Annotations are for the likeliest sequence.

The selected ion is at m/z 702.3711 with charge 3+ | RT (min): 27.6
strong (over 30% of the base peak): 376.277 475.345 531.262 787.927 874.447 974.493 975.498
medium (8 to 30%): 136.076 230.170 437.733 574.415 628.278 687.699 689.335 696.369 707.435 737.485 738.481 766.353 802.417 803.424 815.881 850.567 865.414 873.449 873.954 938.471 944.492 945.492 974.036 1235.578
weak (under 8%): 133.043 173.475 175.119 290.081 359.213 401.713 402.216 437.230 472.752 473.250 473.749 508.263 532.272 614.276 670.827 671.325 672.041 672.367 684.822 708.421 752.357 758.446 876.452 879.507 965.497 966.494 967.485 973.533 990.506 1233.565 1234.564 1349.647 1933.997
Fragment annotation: y1 +K(tmt) (376.277), y2 +V (475.345), y3 +V (574.415), y4 +Y (737.485), y5 +L (850.567), y12(2+) (787.927), y14(2+) +GD (873.954), b1 +(tmt)-E (359.213), b3 +GD (531.262), b5 +TG (689.335), b6 +L (802.417), b7 +A (873.449), b8 +A (944.492), b5-H2O (671.325), parent-H2O(3+) (696.369), imm C(cam) (133.043), imm Y (136.076), tag ion (230.170), b6 isotope (803.424)
Call: (tmt)-EGDTGLAAC(cam)ELYVVK(tmt) with a sodium ion in place of a proton (+21.982 Da) (unlocalised) 90%
Precursor neutral mass: 2104.091 Da

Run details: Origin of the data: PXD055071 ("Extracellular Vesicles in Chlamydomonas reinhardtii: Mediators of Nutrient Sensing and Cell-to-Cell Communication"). Sample source (organism): Chlamydomonas reinhardtii. Conditions of this sample: material: extracellular vesicles from culture medium. Proteolysis: trypsin. Acquisition details: instrument Orbitrap Fusion, fragmentation HCD.